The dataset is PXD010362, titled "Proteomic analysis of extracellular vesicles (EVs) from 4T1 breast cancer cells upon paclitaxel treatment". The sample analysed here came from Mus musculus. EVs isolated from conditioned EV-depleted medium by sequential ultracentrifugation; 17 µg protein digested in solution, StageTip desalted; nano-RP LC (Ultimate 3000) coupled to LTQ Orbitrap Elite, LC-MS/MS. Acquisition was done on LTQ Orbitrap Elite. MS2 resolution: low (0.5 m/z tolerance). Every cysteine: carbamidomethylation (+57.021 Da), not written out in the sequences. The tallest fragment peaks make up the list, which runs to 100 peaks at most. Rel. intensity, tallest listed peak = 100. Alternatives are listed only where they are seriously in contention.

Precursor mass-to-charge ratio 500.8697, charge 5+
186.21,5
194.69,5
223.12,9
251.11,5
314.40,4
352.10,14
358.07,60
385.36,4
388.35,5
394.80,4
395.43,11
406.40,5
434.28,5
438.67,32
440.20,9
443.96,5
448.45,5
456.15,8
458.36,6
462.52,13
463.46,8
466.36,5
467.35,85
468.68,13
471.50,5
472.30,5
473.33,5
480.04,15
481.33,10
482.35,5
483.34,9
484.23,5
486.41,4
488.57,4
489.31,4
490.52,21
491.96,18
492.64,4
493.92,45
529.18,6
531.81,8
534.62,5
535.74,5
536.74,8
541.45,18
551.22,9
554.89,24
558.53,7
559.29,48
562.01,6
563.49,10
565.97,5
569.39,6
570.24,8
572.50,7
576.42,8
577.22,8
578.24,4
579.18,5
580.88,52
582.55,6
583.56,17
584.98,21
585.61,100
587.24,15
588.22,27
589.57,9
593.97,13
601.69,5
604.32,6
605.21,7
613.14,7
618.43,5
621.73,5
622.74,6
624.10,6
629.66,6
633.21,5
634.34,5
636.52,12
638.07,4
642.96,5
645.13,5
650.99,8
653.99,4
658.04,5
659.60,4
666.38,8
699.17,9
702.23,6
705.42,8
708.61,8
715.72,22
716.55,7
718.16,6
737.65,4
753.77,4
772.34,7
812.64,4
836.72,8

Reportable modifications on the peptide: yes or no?
Yes, record acetylation on the N-terminus.

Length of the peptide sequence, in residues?
It has 23 residues.

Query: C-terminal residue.
R (arginine).

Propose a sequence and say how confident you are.
[Acetyl]-TPLICLLSMGSDPTDSIIALGKR (0.98)

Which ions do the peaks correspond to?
{"y11(2+)": 585.61, "y14(2+)": 715.72, "b4": 467.35, "b2-18": 223.12}

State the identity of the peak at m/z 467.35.
m/z: 467.35 | Ion: b4 | Description: the first 4 residues (TPLI), charge 1+

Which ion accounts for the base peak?
What appears at m/z 585.61 is y11(2+), namely the last 11 residues (PTDSIIALGKR), charge 2+.

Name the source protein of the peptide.
Dynein axonemal heavy chain 5 (Dnah5, Q8VHE6), residues 4040 to 4062.